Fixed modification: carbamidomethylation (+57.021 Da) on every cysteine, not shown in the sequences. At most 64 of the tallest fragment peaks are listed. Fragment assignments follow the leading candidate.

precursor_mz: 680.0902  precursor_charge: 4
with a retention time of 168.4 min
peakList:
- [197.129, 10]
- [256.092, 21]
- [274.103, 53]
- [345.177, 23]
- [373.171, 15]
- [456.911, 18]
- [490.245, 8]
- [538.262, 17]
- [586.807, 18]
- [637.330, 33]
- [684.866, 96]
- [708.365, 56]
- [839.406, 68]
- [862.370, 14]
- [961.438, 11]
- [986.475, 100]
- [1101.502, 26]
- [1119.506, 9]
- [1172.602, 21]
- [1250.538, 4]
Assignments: 1172.602 -> y12+, 586.807 -> y12++, 684.866 -> y14++ +PV, 456.911 -> y14+++, 862.370 -> b7+, 961.438 -> b8+ +V, 1119.506 -> b10+ +SA, 1250.538 -> b11+ +M, 1101.502 -> b10-H2O+
Peptide: EFTHFEAVSAMVPVEGGGYHAAIAVK (0.60)
Observed mass: 2716.332 Da
Likely interfering peptide: ASDVFMAVEAYR/2 at m/z 679.82, with 274.103 -> b3+, 373.171 -> b4+, 538.262 -> y4+, 637.330 -> y5+, 708.365 -> y6+, 839.406 -> y7+, 986.475 -> y8+

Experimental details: Material from Pseudomonas putida KT2440 was analysed. The sample: strain: PaW85 (KT2440 isogenic); material: whole cells; genotype: rluA deletion; medium: M9 glucose + casamino acids; time: mid-log phase. Enzymatic digestion was performed using trypsin. These spectra were measured on LTQ Orbitrap XL.